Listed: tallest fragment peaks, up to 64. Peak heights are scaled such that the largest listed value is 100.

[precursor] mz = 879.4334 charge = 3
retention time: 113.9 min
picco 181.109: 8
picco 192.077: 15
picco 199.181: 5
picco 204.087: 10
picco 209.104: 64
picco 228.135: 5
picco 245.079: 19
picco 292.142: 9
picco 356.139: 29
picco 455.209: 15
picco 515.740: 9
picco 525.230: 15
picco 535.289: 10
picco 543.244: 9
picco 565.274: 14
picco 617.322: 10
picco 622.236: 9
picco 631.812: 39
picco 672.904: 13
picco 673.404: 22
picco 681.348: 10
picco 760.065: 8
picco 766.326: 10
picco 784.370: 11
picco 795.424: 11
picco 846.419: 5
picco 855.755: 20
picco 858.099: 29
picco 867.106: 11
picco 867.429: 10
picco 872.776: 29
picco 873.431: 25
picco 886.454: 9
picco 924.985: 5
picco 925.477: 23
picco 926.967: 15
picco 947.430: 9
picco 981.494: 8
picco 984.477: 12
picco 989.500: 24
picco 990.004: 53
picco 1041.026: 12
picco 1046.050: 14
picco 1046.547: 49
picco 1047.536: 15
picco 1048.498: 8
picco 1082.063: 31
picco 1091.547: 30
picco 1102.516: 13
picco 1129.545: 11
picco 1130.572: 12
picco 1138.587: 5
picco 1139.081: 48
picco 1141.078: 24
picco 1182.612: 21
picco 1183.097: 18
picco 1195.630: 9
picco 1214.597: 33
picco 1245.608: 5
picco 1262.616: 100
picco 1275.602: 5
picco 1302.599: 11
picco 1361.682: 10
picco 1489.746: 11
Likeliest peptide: AHM(ox)VTLDYTVQVPGTGRDGSPGFSK, probability 99%
Mods: oxidation on M3 | Monoisotopic mass: 2635.2701 Da | Error: +3.2 ppm | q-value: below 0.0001 | Source protein: Glycine N-methyltransferase (Gnmt, Q9QXF8) | Taxon: Mus musculus | Order taken from the database: T9-V10, P13-S20, P21-S24
Fragment assignments:
picco 181.109: 8 a2
picco 192.077: 15 n/a
picco 199.181: 5 n/a
picco 204.087: 10 n/a
picco 209.104: 64 b2
picco 228.135: 5 internal-VQ
picco 245.079: 19 n/a
picco 292.142: 9 b3-CH4SO
picco 356.139: 29 b3
picco 455.209: 15 b4
picco 515.740: 9 b9-H2O++
picco 525.230: 15 n/a
picco 535.289: 10 y5
picco 543.244: 9 n/a
picco 565.274: 14 b10-H2O++
picco 617.322: 10 n/a
picco 622.236: 9 n/a
picco 631.812: 39 y13++
picco 672.904: 13 n/a
picco 673.404: 22 n/a
picco 681.348: 10 y14++
picco 760.065: 8 n/a
picco 766.326: 10 n/a
picco 784.370: 11 b7
picco 795.424: 11 n/a
picco 846.419: 5 n/a
picco 855.755: 20 y24+++
picco 858.099: 29 parent-CH4SO+++
picco 867.106: 11 n/a
picco 867.429: 10 n/a
picco 872.776: 29 n/a
picco 873.431: 25 parent-H2O+++
picco 886.454: 9 n/a
picco 924.985: 5 n/a
picco 925.477: 23 n/a
picco 926.967: 15 y18++
picco 947.430: 9 b8
picco 981.494: 8 n/a
picco 984.477: 12 y19++
picco 989.500: 24 n/a
picco 990.004: 53 n/a
picco 1041.026: 12 y20++
picco 1046.050: 14 n/a
picco 1046.547: 49 n/a
picco 1047.536: 15 n/a
picco 1048.498: 8 n/a
picco 1082.063: 31 n/a
picco 1091.547: 30 y21++
picco 1102.516: 13 n/a
picco 1129.545: 11 b10-H2O
picco 1130.572: 12 n/a
picco 1138.587: 5 n/a
picco 1139.081: 48 n/a
picco 1141.078: 24 y22++
picco 1182.612: 21 n/a
picco 1183.097: 18 n/a
picco 1195.630: 9 n/a
picco 1214.597: 33 y23++
picco 1245.608: 5 b24++
picco 1262.616: 100 y13
picco 1275.602: 5 b11
picco 1302.599: 11 n/a
picco 1361.682: 10 y14
picco 1489.746: 11 y15

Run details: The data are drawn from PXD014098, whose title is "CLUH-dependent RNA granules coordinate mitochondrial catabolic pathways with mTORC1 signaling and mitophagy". This sample is of Mus musculus origin. Cleavage enzyme: trypsin. Fragmentation by HCD; spectra measured on Q Exactive.